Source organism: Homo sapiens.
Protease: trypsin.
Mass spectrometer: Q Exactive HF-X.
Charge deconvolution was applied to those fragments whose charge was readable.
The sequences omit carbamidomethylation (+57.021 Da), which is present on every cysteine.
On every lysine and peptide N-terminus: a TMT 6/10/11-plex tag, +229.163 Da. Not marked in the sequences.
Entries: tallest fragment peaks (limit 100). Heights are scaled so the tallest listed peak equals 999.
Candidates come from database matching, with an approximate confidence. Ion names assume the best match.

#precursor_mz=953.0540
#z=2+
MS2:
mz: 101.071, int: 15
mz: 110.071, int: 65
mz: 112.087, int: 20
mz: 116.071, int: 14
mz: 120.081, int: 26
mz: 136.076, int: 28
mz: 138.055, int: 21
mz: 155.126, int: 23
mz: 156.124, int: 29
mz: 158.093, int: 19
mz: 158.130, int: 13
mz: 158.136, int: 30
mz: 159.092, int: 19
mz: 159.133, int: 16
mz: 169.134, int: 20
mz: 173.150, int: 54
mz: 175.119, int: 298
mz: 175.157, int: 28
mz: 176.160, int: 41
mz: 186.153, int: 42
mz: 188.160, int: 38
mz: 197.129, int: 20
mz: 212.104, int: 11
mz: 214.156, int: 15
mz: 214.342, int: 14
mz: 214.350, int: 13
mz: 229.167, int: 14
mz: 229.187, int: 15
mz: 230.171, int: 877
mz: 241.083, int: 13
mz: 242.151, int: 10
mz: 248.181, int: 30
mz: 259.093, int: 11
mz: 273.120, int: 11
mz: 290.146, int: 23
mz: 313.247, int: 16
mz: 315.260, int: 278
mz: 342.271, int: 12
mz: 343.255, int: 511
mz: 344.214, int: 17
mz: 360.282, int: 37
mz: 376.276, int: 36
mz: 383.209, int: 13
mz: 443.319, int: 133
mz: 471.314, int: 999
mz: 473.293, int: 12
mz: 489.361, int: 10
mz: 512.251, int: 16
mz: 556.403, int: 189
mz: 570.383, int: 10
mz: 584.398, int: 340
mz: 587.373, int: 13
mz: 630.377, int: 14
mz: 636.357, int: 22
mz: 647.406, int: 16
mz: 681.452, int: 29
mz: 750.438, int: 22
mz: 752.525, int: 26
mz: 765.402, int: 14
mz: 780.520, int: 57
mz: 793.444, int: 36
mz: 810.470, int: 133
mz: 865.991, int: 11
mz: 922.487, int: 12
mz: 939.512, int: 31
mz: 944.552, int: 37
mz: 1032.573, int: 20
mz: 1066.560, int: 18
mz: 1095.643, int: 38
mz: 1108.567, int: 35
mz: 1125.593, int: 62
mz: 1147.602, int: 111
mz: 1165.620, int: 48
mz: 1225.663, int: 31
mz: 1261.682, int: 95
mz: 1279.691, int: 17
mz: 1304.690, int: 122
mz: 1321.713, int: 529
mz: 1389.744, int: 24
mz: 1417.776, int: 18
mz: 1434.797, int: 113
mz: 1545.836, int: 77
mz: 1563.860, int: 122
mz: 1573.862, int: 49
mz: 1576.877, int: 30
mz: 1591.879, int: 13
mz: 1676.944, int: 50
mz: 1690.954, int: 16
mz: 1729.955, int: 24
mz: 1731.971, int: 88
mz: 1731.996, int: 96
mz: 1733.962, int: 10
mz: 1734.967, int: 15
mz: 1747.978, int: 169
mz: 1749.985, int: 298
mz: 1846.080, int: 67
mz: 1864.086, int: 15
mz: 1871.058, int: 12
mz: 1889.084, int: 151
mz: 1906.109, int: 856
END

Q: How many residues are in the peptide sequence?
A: 11 residues.

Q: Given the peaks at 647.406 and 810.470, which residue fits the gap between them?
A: Observed difference: 163.064. Matching residue: tyrosine (Y). Residue mass: 163.063.

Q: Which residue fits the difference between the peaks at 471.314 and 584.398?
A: Spacing 113.084 -> leucine or isoleucine (L/I), residue mass 113.084.

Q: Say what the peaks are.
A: {"y1": 175.12, "y2": 290.15, "y3": 647.41, "y4": 810.47, "y5": 939.51, "y6": 1125.59, "y8": 1321.71, "y9": 1434.80, "b1": 343.26, "b2": 471.31, "b3": 584.40, "b4": 681.45, "b5": 780.52, "b7": 1095.64, "y1-17": 158.09, "y2-17": 273.12, "y3-17": 630.38, "y4-17": 793.44, "y5-17": 922.49, "y6-17": 1108.57, "y8-17": 1304.69, "y9-17": 1417.78, "y10-17": 1545.84, "a1": 315.26, "a2": 443.32, "a3": 556.40, "a5": 752.53, "parent-17^2": 944.55, "internal-PV-28": 169.13, "internal-PV": 197.13, "internal-QL-28": 214.16, "internal-QL": 242.15, "internal-PVW": 383.21, "internal-KD": 473.29, "internal-PVWE": 512.25, "internal-YKD": 636.36, "internal-EYKD": 765.40, "internal-PVWEYK": 1032.57, "Q immonium": 101.07, "R-17 immonium": 112.09, "Y immonium": 136.08, "W immonium": 159.09, "whole tag": 230.17}

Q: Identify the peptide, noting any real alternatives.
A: LQLPVWEYKDR, probability 99%

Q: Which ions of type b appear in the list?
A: b1, b2, b3, b4, b5 and b7.

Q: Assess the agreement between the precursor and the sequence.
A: +0.5 ppm, based on a calculated m/z of 953.0536.

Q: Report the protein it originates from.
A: ATP-dependent RNA helicase DHX15 (DHX15, O43143), residues 135 to 145.

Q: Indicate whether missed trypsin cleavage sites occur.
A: 1, namely after K9.